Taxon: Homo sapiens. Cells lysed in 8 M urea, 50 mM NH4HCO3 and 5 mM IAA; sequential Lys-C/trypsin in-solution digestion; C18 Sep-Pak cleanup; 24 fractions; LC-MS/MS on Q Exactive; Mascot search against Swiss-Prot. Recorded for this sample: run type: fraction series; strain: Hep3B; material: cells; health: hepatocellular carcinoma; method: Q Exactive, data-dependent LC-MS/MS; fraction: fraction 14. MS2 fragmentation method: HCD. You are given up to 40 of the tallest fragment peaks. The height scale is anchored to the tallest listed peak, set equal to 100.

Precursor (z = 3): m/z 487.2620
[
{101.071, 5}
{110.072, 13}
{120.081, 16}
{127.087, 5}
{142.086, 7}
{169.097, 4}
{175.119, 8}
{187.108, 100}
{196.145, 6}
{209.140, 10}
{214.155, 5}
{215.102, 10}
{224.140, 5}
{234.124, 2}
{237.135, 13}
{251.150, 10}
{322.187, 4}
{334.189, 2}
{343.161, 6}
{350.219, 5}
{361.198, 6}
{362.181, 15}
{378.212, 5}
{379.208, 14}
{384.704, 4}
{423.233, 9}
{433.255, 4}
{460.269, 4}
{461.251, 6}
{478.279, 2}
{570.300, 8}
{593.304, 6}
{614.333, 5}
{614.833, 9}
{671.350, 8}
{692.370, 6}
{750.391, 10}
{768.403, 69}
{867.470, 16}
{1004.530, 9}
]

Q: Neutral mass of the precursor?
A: Take the m/z, subtract 1.00728, multiply what remains by 3, and you get 1458.764 Da.

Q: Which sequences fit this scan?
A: DVQIHVPTFTFR
Confidence in the match: near certain, 99%

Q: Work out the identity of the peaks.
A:
| m/z | ion |
|---|---|
| 101.071 | immonium Q |
| 110.072 | immonium H |
| 120.081 | immonium F |
| 175.119 | y1 |
| 187.108 | a2 |
| 209.140 | internal HV-CO |
| 215.102 | b2 |
| 237.135 | internal HV |
| 251.150 | internal IH |
| 322.187 | y2 |
| 334.189 | internal HVP |
| 343.161 | b3 |
| 350.219 | internal IHV |
| 379.208 | internal QIH |
| 384.704 | y6++ |
| 423.233 | y3 |
| 478.279 | internal VQIH |
| 570.300 | y4 |
| 593.304 | b5 |
| 614.333 | y10-H2O++ |
| 671.350 | y5 |
| 692.370 | b6 |
| 750.391 | y6-H2O |
| 768.403 | y6 |
| 867.470 | y7 |
| 1004.530 | y8 |

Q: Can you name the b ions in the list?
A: b2, b3, b5 and b6.

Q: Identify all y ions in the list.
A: y1, y2, y3, y4, y5, y6, y7 and y8.